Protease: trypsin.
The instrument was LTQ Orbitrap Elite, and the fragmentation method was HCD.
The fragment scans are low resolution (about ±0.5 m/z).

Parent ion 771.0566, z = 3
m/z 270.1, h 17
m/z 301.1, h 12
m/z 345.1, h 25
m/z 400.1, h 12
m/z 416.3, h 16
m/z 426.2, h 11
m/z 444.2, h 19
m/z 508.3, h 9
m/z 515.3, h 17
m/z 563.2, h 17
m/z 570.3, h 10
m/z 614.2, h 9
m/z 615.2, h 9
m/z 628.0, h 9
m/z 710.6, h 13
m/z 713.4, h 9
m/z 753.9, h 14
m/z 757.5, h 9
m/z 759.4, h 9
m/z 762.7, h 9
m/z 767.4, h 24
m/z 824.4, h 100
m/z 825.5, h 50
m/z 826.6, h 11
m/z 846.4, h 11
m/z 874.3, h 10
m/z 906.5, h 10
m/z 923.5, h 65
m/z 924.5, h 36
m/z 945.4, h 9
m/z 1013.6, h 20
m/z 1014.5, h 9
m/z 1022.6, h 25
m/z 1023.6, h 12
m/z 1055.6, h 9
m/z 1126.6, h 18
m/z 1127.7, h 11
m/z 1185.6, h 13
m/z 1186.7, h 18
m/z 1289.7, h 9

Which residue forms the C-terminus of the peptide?
K, lysine.

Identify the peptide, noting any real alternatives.
DTAGVAVVNGEIYVVGGFNSTNK (firm, 99%)

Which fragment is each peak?
270.1 = b3-H2O, 345.1 = b4, 416.3 = a5, 426.2 = b5-H2O, 444.2 = b5, 515.3 = b6, 563.2 = y5, 614.2 = b7, 713.4 = b8, 767.4 = y7, 824.4 = y8, 825.5 = y8 13C, 906.5 = y9-NH3, 923.5 = y9, 924.5 = y9 13C, 1013.6 = b11, 1014.5 = b11 13C, 1022.6 = y10, 1023.6 = y10 13C, 1126.6 = b12, 1127.7 = b12 13C, 1185.6 = y11, 1289.7 = b13

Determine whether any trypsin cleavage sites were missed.
Zero.

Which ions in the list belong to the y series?
y5, y7, y8, y9, y10 and y11.

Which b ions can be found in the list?
b4, b5, b6, b7, b8, b11, b12 and b13.